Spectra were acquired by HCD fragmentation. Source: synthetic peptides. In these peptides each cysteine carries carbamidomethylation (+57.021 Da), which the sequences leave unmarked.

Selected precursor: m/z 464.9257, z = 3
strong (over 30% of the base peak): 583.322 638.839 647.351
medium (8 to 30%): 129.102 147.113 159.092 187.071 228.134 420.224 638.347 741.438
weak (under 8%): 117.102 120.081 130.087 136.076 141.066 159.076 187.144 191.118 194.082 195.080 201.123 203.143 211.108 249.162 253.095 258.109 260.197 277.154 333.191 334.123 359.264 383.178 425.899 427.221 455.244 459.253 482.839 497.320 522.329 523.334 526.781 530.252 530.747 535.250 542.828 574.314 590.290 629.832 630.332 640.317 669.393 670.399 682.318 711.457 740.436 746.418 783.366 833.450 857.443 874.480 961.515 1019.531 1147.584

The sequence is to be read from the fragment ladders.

The 3+ precursor at m/z 464.9257 corresponds to a neutral mass of 1391.755 Da.

y series, read from the C-terminus, starting from water plus a proton (19.018):
y1 147.113: +128.095 = K
y2 333.191: +186.078 = W
y3 420.224: +87.033 = S
y4 535.250: +115.026 = D
y5 682.318: +147.068 = F
y6 783.366: +101.048 = T
From the last y ion to the whole peptide (MH+): 609.40 = a gap (residues unknown)

Start at 1.007 (a proton) and follow the b series from the N-terminus:
b2 228.134: +227.127 = tentatively A + R, or L/I + N, or Q + V, order unknown
b4 497.320: +269.186 = tentatively L/I + R, order unknown
b6 711.457: +214.137 = tentatively L/I + T, order unknown

Across the two ladders, b 497.320 to the complement of y 783.366: 113.08 = L/I

Sequence with mass gaps: [gap 227.127][gap 269.186]LTFDSWK. Leu and Ile weigh the same, so both are written L.

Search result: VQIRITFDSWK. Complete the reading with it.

VQ accounts for the 227.127 gap (calc. 227.127).
IR accounts for the 269.186 gap (calc. 269.185).
Peptide mass: 1391.756 Da (calculated).

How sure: 99%
What each peak is:
147.113	y(1)+
333.191	y(2)+
420.224	y(3)+
535.250	y(4)+
682.318	y(5)+
783.366	y(6)+
526.781	y(8)++
583.322	y(9)++
647.351	y(10)++
228.134	b(2)+
497.320	b(4)+
249.162	b(4)++
711.457	b(6)+
129.102	y(1)-H2O+
130.087	y(1)-NH3+
383.178	y(6)-H2O++
574.314	y(9)-H2O++
638.347	y(10)-H2O++
638.839	y(10)-NH3++
211.108	b(2)-NH3+
459.253	parent-NH3+++
120.081	imm F
159.092	imm W